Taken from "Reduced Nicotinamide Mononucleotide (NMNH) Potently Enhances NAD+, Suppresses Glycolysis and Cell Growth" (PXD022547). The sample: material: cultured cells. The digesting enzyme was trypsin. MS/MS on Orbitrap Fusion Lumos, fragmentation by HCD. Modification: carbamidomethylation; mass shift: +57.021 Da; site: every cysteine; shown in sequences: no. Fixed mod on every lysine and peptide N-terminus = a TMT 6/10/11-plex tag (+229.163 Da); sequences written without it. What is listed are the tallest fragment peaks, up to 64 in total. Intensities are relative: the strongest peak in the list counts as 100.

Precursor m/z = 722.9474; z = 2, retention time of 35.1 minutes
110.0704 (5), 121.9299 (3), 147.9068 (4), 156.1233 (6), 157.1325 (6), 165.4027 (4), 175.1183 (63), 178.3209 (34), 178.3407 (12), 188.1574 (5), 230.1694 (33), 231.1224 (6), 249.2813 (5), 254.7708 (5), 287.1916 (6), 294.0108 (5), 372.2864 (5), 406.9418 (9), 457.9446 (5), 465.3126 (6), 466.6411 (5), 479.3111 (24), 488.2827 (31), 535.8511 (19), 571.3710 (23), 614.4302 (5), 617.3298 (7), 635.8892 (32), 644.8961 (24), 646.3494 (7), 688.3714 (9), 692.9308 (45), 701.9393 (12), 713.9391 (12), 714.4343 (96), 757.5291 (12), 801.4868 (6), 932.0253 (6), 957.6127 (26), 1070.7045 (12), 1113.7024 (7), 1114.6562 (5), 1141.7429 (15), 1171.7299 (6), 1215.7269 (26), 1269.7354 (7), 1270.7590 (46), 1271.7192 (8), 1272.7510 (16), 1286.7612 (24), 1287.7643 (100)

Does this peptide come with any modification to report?
None.

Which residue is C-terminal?
It is arginine (R).

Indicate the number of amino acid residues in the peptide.
A total of 9 residues.

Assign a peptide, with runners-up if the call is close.
GLKAELAER
Estimated confidence: 99%
Close rivals: none

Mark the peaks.
175.1183 → y1
488.2827 → y4
617.3298 → y5
688.3714 → y6
287.1916 → b1
757.5291 → b3
957.6127 → b5
479.3111 → b5++
1070.7045 → b6
535.8511 → b6++
1141.7429 → b7
571.3710 → b7++
1270.7590 → b8
635.8892 → b8++
372.2864 → a2
713.9391 → parent-H2O++
714.4343 → parent-NH3++
230.1694 → intact tag

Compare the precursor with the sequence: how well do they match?
Expected m/z 722.9480; deviation -0.9 ppm.

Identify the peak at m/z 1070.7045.
The peak at m/z 1070.7045 comes from b6, that is, the first 6 residues (GLKAEL), charge 1+.

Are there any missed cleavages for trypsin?
The missed-cleavage count is 1, with no cut after K3.